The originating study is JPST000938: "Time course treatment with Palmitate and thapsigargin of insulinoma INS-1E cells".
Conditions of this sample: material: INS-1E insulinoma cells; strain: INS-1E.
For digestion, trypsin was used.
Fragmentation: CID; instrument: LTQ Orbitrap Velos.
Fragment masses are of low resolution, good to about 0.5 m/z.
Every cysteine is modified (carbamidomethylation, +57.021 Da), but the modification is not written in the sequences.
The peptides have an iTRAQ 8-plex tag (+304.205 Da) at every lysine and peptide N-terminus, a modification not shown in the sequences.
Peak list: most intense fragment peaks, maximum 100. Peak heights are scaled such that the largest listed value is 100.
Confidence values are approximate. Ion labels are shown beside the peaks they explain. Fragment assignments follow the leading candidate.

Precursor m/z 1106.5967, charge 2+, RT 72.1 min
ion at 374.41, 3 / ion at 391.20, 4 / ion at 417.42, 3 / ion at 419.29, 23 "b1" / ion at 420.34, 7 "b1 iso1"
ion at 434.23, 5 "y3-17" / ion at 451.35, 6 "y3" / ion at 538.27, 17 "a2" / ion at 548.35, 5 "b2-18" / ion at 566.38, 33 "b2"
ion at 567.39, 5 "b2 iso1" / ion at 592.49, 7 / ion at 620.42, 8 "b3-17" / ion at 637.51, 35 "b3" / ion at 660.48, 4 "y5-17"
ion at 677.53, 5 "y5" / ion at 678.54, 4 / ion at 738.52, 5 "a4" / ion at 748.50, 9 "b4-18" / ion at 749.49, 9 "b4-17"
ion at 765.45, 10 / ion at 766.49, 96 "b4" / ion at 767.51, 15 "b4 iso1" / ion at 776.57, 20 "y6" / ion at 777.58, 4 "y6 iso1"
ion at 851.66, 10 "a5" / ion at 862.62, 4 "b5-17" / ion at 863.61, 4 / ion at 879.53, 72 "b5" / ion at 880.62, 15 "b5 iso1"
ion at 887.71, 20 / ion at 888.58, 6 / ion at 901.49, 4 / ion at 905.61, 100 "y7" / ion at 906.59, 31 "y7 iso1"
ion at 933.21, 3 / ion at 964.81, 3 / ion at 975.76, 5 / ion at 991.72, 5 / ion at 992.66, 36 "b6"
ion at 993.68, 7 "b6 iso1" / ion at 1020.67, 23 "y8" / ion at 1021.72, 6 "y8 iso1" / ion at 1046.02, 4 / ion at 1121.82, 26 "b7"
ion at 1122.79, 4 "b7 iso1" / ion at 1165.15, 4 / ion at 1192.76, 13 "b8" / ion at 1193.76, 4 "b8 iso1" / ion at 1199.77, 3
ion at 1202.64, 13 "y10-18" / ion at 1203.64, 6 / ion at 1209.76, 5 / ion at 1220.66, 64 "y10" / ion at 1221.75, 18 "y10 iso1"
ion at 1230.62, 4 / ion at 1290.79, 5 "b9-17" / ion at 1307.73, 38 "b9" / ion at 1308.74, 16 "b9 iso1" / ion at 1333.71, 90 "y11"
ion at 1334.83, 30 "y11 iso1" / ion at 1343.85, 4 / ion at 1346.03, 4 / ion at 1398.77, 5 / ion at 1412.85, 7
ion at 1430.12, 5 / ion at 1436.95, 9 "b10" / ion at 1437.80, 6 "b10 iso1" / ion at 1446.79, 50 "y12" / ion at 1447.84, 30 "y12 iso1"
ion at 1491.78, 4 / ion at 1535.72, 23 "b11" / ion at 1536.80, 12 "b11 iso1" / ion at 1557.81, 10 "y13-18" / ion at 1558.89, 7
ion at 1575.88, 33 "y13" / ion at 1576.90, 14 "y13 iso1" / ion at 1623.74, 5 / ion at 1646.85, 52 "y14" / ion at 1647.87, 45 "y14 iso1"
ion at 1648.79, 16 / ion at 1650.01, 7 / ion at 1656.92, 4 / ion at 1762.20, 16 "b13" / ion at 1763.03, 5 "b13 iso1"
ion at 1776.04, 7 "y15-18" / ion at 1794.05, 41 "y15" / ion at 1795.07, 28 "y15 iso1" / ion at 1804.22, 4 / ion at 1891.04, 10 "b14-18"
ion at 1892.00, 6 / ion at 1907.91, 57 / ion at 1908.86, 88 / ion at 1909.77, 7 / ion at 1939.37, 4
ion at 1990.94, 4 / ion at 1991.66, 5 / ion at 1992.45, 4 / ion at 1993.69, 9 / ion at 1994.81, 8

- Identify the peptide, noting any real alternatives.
  NFAEIIEADEVLLFER
Conf.: almost certain, 99%

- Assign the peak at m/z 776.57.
  Ion: y6. m/z: 776.57. Corresponds to the last 6 residues (VLLFER), charge 1+.